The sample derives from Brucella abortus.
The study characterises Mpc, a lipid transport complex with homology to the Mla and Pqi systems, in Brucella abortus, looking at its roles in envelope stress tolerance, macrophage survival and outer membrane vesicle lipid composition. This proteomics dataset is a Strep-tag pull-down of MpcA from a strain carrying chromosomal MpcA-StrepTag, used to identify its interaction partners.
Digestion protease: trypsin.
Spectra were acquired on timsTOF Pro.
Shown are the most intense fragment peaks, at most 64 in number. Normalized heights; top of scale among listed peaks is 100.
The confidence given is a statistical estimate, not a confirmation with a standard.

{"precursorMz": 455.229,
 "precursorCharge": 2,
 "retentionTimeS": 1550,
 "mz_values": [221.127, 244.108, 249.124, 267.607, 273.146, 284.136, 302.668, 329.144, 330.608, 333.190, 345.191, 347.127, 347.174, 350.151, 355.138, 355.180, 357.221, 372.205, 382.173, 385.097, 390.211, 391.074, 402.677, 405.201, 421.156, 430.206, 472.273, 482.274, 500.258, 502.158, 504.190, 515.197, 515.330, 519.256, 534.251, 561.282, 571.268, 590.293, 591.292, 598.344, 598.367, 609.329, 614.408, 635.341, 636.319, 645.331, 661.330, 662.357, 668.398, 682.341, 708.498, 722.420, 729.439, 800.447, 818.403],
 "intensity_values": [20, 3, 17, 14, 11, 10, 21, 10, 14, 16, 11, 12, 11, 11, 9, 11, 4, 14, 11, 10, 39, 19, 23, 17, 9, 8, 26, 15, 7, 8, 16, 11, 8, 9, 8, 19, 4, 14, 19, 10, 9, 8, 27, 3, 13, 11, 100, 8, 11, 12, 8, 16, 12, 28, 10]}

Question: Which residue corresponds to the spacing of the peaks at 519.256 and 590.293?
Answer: The residue matching the gap of 71.037 is alanine (A), residue mass 71.037.

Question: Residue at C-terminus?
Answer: Residue: lysine (K).

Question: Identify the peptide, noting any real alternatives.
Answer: TFAAEWGK
P(correct): 99%

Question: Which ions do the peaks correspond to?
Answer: 390.211 [y3], 519.256 [y4], 590.293 [y5], 661.330 [y6], 249.124 [b2], 372.205 [y3-18], 221.127 [a2]